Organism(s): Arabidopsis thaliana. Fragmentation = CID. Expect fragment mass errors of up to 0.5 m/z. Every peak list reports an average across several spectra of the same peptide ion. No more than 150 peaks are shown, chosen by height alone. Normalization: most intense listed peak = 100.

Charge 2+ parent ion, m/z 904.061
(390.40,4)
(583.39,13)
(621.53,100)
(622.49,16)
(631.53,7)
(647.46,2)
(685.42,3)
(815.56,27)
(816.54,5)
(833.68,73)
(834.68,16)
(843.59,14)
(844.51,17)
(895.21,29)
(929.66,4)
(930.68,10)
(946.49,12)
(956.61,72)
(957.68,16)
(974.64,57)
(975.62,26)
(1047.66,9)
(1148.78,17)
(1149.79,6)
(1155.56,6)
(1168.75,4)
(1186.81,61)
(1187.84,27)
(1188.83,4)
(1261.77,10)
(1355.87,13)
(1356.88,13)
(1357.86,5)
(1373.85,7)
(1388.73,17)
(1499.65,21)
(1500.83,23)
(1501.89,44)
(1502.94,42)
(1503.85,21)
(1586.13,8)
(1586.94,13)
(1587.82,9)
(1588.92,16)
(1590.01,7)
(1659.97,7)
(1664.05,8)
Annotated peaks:
621.53: y3
833.68: y5
1047.66: y7
1148.78: y8
1261.77: y9
974.64: b6
1186.81: b8
1356.88: b10
815.56: y5-18
929.66: y6-17
843.59: b5-18
844.51: b5-17
956.61: b6-18
1168.75: b8-18
390.40: a1
631.53: a3
895.21: parent-18^2
622.49: y3 M+1
834.68: y5 M+1
975.62: b6 M+1
1149.79: y8 M+1
1187.84: b8 M+1
1357.86: b10 M+1
Assignment: [iTRAQ8plex]-LQITTLPN[Deamidated]GLK[iTRAQ8plex] [0.99]
Elemental formula: C68[13C]14H143N19[15N]2O23 | Calculated monoisotopic mass: 1806.1076 Da | From protein: Probable mitochondrial-processing peptidase subunit alpha-1, mitochondrial (MPPalpha1, Q9ZU25) | Position in protein: 78-88 | Taxon: Arabidopsis thaliana